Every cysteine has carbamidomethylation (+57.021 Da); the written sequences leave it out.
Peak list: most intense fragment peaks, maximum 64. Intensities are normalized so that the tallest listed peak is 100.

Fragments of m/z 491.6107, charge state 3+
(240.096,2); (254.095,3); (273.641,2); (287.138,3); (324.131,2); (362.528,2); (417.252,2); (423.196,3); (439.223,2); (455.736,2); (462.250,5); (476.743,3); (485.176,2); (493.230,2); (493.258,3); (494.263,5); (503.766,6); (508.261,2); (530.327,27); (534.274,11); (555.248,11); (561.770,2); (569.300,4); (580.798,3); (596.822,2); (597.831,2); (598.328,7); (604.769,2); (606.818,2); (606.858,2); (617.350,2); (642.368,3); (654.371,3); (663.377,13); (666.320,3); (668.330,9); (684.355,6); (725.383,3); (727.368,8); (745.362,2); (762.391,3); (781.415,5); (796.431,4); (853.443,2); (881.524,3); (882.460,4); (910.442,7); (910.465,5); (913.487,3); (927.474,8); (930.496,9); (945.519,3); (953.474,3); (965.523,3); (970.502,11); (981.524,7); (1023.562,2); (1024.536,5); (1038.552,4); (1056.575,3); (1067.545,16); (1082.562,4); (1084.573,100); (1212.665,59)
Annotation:
| m/z | ion |
|---|---|
| 530.327 | y(4) |
| 930.496 | y(7) |
| 494.263 | y(8)^2 |
| 1084.573 | y(9) |
| 1212.665 | y(10) |
| 663.377 | y(11)^2 |
| 1056.575 | b(9) |
| 1067.545 | y(9)-NH3 |
| 534.274 | y(9)-NH3^2 |
| 597.831 | y(10)-H2O^2 |
| 598.328 | y(10)-NH3^2 |
| 654.371 | y(11)-H2O^2 |
| 555.248 | internal PGRED |
| 668.330 | internal PGREDL |
Interpretation: FIKPGREDLIER
Match probability: 99%
Calculated monoisotopic mass: 1471.8147 Da
Error: -3.0 ppm
Matched intensity: 60%
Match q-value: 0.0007
Cleavage: one end was not made by the enzyme

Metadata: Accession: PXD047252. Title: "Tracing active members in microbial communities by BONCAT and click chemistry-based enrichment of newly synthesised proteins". Organisms in this study: Saccharomyces cerevisiae and Escherichia coli str. K-12 substr. W3110. Sample details: extract: newly synthesised protein eluate (amino acid-blocked streptavidin beads). Proteolysis was carried out with trypsin. The measurements were made on Bruker Daltonics timsTOF series.